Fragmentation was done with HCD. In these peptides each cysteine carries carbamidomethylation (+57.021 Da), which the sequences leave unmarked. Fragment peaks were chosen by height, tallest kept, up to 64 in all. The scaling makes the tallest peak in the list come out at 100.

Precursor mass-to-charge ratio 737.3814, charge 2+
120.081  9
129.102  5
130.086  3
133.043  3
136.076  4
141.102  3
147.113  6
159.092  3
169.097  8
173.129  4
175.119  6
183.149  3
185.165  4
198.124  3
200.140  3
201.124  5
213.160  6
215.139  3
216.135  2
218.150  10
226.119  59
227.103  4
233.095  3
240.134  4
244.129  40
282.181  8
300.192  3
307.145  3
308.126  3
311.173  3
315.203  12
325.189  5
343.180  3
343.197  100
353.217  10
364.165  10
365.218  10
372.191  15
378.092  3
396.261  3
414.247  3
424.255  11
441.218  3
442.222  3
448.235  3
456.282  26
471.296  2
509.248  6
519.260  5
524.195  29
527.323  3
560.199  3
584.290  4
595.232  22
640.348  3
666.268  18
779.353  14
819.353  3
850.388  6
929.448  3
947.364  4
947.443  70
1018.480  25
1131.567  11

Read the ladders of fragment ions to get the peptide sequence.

The precursor's neutral mass is 1472.748 Da, given m/z 737.3814 and charge 2+.

Take water plus a proton (19.018) as the start and read the y series from the C-terminus:
y1 147.113: +128.095 = K
y2 307.145: +160.032 = C(+57.02)
y3 364.165: +57.020 = G
y4 524.195: +160.030 = C(+57.02)
y5 595.232: +71.037 = A
y6 666.268: +71.036 = A
y7 779.353: +113.085 = L/I
y8 850.388: +71.035 = A
y9 947.443: +97.055 = P
y10 1018.480: +71.037 = A
y11 1131.567: +113.087 = L/I
From the final y ion to the full peptide (MH+): 342.19 = perhaps R + W (order unknown)

b-ion series, N-terminus onward, starting at 1.007 (a proton):
b2 244.129: +243.122 = perhaps D + K, or R + S (order unknown)
b3 343.197: +99.068 = V
b4 456.282: +113.085 = L/I
b5 527.323: +71.041 = A

Result: [243.122 Da]VLAPALAACGCK, incomplete where a mass is shown. Mass does not tell L from I, so L stands for either.

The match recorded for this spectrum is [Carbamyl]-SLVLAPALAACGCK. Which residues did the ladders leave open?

243.122 = [Carbamyl]-SL (calculated 243.122)
Total: 1472.748 Da calculated, 1472.748 Da from the precursor.

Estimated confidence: 0.99
Peak identities:
  129.102 y(1)-H2O
  130.086 y(1)-NH3
  133.043 immonium C(cam)
  141.102 internal AP-CO
  147.113 y(1)
  169.097 internal AP
  185.165 internal LV-CO
  213.160 internal LV
  216.135 a(2)
  226.119 b(2)-H2O
  240.134 internal APA
  244.129 b(2)
  282.181 internal LAP
  307.145 y(2)
  315.203 a(3)
  325.189 b(3)-H2O
  343.197 b(3)
  353.217 internal LAPA
  364.165 y(3)
  378.092 internal CGC
  424.255 internal PALAA
  456.282 b(4)
  524.195 y(4)
  527.323 b(5)
  584.290 internal PALAAC
  595.232 y(5)
  666.268 y(6)
  779.353 y(7)
  850.388 y(8)
  947.443 y(9)
  1018.480 y(10)
  1131.567 y(11)